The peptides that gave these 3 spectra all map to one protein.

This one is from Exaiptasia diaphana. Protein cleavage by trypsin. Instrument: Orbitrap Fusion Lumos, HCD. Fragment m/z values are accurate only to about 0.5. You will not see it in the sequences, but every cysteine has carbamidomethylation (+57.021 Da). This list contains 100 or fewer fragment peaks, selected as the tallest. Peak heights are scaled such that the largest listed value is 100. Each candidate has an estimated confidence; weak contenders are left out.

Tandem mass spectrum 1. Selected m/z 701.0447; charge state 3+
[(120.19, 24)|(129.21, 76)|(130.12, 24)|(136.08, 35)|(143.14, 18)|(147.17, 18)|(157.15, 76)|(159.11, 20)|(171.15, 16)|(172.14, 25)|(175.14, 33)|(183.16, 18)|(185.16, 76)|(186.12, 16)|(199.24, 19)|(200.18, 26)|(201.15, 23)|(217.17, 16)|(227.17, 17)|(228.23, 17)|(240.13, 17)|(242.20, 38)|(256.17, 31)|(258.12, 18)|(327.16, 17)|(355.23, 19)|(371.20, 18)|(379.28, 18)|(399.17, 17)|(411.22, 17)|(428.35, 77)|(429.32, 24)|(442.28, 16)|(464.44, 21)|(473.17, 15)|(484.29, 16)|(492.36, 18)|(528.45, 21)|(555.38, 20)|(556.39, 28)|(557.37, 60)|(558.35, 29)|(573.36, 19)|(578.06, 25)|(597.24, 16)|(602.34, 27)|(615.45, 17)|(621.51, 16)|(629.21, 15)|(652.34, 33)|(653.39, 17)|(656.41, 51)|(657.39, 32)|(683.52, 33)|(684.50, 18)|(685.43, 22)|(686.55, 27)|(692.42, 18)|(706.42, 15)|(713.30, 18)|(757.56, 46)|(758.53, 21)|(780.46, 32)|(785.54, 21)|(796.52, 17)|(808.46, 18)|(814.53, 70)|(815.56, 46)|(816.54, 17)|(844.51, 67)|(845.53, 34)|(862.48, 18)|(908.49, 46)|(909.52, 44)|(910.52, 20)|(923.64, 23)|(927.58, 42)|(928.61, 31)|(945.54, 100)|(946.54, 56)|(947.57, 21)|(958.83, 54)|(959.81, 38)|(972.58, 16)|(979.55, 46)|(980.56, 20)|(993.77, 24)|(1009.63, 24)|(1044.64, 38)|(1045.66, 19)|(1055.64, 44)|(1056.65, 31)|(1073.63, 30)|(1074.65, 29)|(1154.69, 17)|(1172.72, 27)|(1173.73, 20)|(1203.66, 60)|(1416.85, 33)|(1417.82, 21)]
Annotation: 175.14 [y1], 379.28 [y3], 492.36 [y4], 652.34 [y5], 780.46 [y6], 908.49 [y7], 979.55 [y8], 1416.85 [y12], 923.64 [y16++], 958.83 [y17++], 185.16 [b2], 256.17 [b3], 428.35 [b5], 557.37 [b6], 685.43 [b7], 1009.63 [b10], 796.52 [b15-H2O++], 157.15 [a2 or y1-H2O], 120.19 [F immonium], 429.32 [b5 13C], 558.35 [b6 13C], 653.39 [y5 13C], 980.56 [y8 13C], 1417.82 [y12 13C]
Best hit: ALAATEKPLNIAQQCLGFR
P(correct): 99%

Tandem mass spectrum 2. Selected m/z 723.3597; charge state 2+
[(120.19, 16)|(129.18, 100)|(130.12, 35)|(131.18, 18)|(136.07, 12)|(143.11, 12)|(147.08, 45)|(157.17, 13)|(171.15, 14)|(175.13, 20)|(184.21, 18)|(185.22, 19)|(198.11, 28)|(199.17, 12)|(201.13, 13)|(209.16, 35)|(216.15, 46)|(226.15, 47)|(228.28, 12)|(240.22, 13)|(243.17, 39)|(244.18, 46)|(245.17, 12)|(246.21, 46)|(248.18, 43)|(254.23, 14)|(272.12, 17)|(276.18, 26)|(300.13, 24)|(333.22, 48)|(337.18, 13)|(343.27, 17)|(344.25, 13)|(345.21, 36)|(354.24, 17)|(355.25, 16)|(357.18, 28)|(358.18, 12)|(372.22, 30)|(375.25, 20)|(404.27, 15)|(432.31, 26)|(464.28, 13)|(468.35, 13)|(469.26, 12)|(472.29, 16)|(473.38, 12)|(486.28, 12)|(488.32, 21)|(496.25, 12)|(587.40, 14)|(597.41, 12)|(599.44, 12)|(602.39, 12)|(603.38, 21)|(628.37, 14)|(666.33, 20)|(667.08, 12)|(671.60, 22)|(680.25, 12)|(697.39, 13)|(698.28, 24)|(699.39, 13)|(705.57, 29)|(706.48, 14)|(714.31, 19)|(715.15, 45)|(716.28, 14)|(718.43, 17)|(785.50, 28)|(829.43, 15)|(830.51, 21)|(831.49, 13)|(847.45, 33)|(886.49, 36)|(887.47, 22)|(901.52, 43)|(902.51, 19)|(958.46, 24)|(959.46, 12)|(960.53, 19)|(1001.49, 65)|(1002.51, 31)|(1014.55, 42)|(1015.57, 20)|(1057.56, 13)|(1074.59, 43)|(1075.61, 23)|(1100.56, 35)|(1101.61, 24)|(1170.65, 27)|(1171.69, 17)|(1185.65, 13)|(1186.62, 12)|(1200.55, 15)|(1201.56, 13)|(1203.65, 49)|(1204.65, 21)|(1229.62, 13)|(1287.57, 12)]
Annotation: 147.08 [y1], 246.21 [y2], 375.25 [y3], 488.32 [y4], 603.38 [y5], 718.43 [y6], 847.45 [y7], 960.53 [y8], 1074.59 [y9], 1203.65 [y10], 602.39 [y10++], 666.33 [y11++], 243.17 [b2], 372.22 [b3], 486.28 [b4], 599.44 [b5], 958.46 [b8], 1200.55 [b10], 129.18 [y1-H2O], 829.43 [y7-H2O], 1057.56 [y9-NH3], 226.15 [b2-NH3], 354.24 [b3-H2O], 468.35 [b4-H2O], 714.31 [precursor-H2O++], 959.46 [b8 13C], 1075.61 [y9 13C], 1201.56 [b10 13C], 1204.65 [y10 13C]
Best hit: NKENLEDDIEVK
P(correct): 99%

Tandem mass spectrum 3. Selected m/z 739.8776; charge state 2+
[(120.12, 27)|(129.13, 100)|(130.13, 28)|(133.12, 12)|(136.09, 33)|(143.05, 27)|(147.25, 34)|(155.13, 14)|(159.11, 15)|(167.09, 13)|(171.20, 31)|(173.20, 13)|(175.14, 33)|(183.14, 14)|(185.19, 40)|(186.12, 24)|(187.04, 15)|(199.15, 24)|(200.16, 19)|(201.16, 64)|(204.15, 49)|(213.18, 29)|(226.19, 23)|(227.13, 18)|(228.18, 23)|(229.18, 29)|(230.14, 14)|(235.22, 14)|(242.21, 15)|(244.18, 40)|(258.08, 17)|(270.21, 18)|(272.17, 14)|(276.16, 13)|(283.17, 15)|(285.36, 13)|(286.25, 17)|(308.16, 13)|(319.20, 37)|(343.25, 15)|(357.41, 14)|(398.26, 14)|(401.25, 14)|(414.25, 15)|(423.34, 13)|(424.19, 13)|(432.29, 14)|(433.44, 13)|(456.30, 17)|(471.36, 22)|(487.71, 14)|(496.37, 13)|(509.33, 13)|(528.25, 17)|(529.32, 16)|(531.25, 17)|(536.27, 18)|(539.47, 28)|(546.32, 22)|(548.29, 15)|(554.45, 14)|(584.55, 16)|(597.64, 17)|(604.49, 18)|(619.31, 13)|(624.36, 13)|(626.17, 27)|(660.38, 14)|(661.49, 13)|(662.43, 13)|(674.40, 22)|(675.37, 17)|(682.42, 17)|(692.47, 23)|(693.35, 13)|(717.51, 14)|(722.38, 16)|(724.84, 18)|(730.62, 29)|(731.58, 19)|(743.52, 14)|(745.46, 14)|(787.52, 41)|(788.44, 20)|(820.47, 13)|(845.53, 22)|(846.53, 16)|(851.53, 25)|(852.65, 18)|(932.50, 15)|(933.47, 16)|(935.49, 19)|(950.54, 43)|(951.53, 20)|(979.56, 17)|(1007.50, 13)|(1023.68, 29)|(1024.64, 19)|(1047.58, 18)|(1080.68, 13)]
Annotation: 147.25 [y1], 204.15 [y2], 319.20 [y3], 432.29 [y4], 546.32 [y5], 787.52 [y8], 950.54 [y9], 682.42 [y13++], 229.18 [b2], 286.25 [b3], 401.25 [b4], 692.47 [b6], 820.47 [b8], 933.47 [b9], 1047.58 [b10], 129.13 [y1-H2O], 414.25 [y4-H2O], 932.50 [y9-H2O], 674.40 [b6-H2O], 201.16 [a2], 136.09 [Y immonium], 693.35 [b6 13C], 788.44 [y8 13C], 951.53 [y9 13C]
Best hit: DLGDKYGALNIDGK
P(correct): 99%

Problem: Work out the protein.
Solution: Tektin (A0A913XQZ3).

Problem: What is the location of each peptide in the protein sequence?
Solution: ALAATEKPLNIAQQCLGFR (180-198), DLGDKYGALNIDGK (253-266), NKENLEDDIEVK (447-458).

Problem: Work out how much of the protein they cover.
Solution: Coverage by residue: 45 of 481 (9%).